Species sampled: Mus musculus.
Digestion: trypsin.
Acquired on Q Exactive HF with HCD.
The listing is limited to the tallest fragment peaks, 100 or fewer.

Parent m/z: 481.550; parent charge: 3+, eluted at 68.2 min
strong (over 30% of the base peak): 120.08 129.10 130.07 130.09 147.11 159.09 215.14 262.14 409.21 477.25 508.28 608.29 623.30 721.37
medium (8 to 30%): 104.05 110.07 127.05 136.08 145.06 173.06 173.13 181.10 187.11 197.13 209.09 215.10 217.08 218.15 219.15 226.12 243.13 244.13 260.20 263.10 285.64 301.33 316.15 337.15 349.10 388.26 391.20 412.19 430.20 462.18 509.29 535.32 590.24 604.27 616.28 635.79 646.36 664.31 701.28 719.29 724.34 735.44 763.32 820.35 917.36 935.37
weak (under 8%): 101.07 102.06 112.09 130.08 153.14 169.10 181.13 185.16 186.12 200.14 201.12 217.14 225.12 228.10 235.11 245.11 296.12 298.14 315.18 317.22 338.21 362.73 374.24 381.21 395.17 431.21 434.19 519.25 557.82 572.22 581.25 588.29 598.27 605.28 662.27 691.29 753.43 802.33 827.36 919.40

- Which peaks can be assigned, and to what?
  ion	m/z
y3+	409.21
y1+	147.11
y2+	262.14
immonium F	120.08
y1-H2O+	129.10
y1-NH3+	130.09
y4+	508.28
y5+	623.30
immonium W	159.09
DV-CO internal	187.11
b8+	935.37
a2+	145.06
y6+	724.34
b2+	173.06
y10++	635.79
b4+	430.20
b7+	820.35
b8-H2O+	917.36
TD internal	217.08
b6+	719.29
b4-H2O+	412.19
y2-H2O+	244.13
y11++	664.31
FD internal	263.10
DV internal	215.10
b5+	616.28
y3-H2O+	391.20
b6-H2O+	701.28
TDV internal	316.15
GTR internal	315.18
b5-H2O+	598.27
FD-CO internal	235.11
b7-H2O+	802.33
y7+	827.36
y2-NH3+	245.11
a6+	691.29
TDV-H2O internal	298.14
a5+	588.29
immonium R-NH3	112.09

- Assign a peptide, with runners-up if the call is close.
  DGTRWCTDVFDK
Confidence: firm
Probable co-eluting peptide: ELIMCNIK [z=2] - b2+ 243.13, y2+ 260.20, y3+ 374.24, y4+ 477.25, y5+ 608.29, y6+ 721.37